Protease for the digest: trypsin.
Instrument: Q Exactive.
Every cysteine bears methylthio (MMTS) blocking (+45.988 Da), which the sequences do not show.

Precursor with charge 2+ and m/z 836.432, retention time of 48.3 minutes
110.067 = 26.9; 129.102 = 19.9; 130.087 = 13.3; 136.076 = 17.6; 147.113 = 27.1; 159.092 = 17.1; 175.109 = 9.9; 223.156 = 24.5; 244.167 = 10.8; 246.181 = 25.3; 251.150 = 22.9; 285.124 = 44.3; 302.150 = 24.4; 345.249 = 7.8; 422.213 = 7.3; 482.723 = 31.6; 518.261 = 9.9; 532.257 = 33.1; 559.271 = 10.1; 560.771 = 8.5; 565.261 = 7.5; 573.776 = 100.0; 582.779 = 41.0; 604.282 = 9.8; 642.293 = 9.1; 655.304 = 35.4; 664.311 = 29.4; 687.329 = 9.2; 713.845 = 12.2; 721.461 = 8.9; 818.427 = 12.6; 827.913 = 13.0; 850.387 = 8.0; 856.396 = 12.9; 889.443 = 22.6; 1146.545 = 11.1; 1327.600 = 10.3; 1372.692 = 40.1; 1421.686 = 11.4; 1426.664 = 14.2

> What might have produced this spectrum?
HLGNHQYNVTYVVK (very high, 99%)

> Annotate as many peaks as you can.
573.776 b10-H2O²⁺
582.779 b10²⁺
655.304 b11-H2O²⁺
532.257 b9²⁺
482.723 b8²⁺
664.311 b11²⁺
147.113 y1
246.181 y2
223.156 a2
251.150 b2
129.102 y1-H2O
136.076 immonium Y
1426.664 b12
130.087 y1-NH3
827.913 precursor-NH3²⁺
713.845 b12²⁺
1146.545 b10-H2O
1327.600 b11
559.271 b5
687.329 b6
850.387 b7
345.249 y3
422.213 b4

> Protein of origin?
Filamin B (FLNB, A0A1D5NYG3), residues 2613 to 2626.